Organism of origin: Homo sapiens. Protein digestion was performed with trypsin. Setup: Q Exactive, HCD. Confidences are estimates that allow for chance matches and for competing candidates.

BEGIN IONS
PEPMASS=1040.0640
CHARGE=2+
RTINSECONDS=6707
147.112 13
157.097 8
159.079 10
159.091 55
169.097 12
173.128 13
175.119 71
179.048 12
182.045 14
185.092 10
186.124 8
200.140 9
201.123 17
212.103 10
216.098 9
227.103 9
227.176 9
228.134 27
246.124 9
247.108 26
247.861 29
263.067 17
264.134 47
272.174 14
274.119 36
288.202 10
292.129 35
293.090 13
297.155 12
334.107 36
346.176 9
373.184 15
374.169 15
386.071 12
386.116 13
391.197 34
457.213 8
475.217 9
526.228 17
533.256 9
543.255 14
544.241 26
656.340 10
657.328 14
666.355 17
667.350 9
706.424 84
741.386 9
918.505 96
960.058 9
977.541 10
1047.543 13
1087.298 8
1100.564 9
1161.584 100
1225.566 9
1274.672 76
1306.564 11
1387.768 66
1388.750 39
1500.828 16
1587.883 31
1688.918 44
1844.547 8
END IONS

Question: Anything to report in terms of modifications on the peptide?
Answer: No modification to report.

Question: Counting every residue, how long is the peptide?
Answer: Its length is 18 residues.

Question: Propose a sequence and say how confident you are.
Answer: QYVTSLLLNEPDGTFLLR (high)

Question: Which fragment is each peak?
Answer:
VT-28 internal: 173.128
y1: 175.119
LN-28 internal: 200.140
VT internal: 201.123
EP internal: 227.103
LL internal: 227.176
LN internal: 228.134
a2: 264.134
b2-18: 274.119
y2: 288.202
b2: 292.129
b3-18: 373.184
b3-17: 374.169
b3: 391.197
b4-17: 475.217
y6: 706.424
y8: 918.505
y9: 1047.543
y10: 1161.584
y11: 1274.672
y12: 1387.768
y13: 1500.828
y14: 1587.883
y15: 1688.918

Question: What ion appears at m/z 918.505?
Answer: mz=918.505; ion=y8; description=the last 8 residues (PDGTFLLR), charge 1+